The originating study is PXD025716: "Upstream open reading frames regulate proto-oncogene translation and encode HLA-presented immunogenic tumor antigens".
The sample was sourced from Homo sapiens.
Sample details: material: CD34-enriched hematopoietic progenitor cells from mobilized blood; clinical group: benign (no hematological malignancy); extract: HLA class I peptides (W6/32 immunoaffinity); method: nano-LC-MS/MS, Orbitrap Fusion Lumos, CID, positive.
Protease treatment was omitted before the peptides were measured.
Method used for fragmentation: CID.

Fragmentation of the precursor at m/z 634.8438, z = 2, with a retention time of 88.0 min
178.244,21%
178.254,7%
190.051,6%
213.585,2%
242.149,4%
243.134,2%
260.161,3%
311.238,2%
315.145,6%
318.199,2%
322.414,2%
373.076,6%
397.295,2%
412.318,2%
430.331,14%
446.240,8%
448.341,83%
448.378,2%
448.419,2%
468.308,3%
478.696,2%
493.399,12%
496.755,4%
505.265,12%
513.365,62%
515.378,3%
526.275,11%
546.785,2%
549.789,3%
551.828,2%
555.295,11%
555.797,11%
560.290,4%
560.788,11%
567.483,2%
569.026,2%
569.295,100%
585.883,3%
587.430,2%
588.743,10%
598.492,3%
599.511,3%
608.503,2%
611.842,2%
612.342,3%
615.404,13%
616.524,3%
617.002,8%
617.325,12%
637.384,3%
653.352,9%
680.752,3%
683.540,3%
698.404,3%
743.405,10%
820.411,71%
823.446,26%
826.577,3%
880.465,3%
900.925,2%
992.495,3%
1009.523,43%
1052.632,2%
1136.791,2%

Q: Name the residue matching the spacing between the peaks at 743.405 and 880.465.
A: Measured gap 137.060 versus residue mass 137.059: a match to histidine (H).

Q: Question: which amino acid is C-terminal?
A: Leucine or isoleucine [L/I].

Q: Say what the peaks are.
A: b10++ at 569.295, b9 at 1009.523, b8 at 823.446, b9++ at 505.265, b5 at 526.275, y6 at 743.405, y3 at 446.240, b10-H2O++ at 560.290, y2-H2O at 242.149, y2 at 260.161, y9++ at 549.789, y7 at 880.465, y2-NH3 at 243.134

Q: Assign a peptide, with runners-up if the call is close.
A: GLFAHPSLWQL
Estimated probability: 0.99

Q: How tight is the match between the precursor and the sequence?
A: Calculation gives m/z 634.8429, hence an error of +1.3 ppm.

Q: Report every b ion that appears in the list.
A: b5, b8, b9 and b10.

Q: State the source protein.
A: Nuclear pore complex protein Nup85 (NUP85, Q9BW27), residues 409 to 419.